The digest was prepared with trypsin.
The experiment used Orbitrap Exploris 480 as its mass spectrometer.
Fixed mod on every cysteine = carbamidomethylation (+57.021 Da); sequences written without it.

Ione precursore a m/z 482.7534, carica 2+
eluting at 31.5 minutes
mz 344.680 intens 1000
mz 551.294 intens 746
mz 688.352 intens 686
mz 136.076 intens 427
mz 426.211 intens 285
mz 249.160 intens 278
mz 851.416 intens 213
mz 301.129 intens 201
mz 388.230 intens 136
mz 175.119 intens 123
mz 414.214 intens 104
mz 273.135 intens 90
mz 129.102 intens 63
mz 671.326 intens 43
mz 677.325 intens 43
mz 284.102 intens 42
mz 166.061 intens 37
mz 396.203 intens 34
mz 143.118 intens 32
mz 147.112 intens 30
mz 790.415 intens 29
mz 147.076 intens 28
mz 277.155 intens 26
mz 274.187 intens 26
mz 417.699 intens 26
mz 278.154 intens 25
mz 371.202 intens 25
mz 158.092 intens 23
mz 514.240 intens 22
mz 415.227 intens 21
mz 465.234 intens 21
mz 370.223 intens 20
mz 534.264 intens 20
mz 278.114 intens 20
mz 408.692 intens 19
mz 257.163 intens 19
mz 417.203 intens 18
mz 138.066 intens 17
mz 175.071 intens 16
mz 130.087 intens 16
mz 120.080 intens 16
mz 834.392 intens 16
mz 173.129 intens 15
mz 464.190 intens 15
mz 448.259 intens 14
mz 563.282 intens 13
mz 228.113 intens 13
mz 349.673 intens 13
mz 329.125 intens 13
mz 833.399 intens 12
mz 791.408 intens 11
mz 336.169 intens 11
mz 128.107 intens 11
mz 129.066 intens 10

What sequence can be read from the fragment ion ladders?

A precursor at m/z 482.7534 with charge 2+ means a neutral mass of 963.492 Da.

y ions: C-terminus first, starting mass water plus a proton (19.018):
y1 175.119: +156.101 = R
y2 274.187: +99.068 = V
y3 388.230: +114.043 = N
y4 551.294: +163.064 = Y
y5 688.352: +137.058 = H
y6 851.416: +163.064 = Y
The whole peptide (MH+) lies 113.08 above the last y ion, matching L/I

The b-ion series, read from the N-terminus, with a start of 1.007 (one proton):
b2 277.155: +276.148 = tentatively L/I + Y, order unknown
b3 414.214: +137.059 = H

The peptide in the match is IYHYNVR, at 963.493 Da by calculation. Telling L from I takes more than these masses.

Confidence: very strong, 99%
Identified fragments:
mz,ion
344.68,y5++
551.29,y4
688.35,y5
136.08,Imm-Y
426.21,y6++
249.16,a2
851.42,y6
301.13,int YH
388.23,y3
175.12,y1
414.21,b3
273.14,int YH-CO
671.33,y5-NH3
396.20,b3-H2O
277.16,b2
274.19,y2
417.70,y6-NH3++
371.20,y3-NH3
158.09,y1-NH3
514.24,int HYNV
534.26,y4-NH3
278.11,int YN
257.16,y2-NH3
834.39,y6-NH3
464.19,int YHY
336.17,y5-NH3++